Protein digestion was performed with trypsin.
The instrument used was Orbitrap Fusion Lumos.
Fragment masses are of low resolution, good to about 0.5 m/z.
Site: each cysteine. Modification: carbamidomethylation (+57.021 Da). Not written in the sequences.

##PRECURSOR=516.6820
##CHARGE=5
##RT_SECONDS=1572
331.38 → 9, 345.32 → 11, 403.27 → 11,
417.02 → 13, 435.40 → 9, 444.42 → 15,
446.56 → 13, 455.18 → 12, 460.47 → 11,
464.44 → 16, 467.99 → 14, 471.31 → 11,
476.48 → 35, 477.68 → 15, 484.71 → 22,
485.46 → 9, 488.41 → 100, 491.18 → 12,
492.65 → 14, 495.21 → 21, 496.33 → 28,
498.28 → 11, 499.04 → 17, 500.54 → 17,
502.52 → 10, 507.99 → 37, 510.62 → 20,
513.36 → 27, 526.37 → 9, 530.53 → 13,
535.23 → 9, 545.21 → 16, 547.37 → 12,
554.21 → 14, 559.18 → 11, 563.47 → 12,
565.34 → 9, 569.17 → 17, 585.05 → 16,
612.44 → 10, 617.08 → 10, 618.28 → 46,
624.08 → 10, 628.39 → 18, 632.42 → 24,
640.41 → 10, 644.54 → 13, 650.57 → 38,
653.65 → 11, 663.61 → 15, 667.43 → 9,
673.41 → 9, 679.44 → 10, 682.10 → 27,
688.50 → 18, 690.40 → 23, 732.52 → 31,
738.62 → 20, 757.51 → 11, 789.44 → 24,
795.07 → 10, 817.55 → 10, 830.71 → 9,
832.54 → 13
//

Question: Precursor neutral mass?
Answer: 2578.374 Da, i.e. (m/z − 1.00728) × 5.

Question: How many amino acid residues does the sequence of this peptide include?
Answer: 24 residues in total.

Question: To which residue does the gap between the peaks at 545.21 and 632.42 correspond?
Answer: Observed difference: 87.21. Matching residue: serine (S). Residue mass: 87.03.

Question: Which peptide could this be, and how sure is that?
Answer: SDKPHQNLAIIGHVDHGKSTLVGR
Confidence: almost certain, 99%
Alternative assignments: n/a

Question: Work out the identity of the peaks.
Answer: y4 (444.42), y5 (545.21), y6 (632.42), y8 (817.55), y12(2+) (653.65), y13(2+) (682.10), y14(2+) (738.62), y15(2+) (795.07), y16(2+) (830.71), b5 (565.34)

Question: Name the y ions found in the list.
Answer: y4, y5, y6, y8, y12, y13, y14, y15 and y16.

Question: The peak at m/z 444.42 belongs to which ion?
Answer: You are looking at y4 at m/z 444.42, which corresponds to the last 4 residues (LVGR), charge 1+.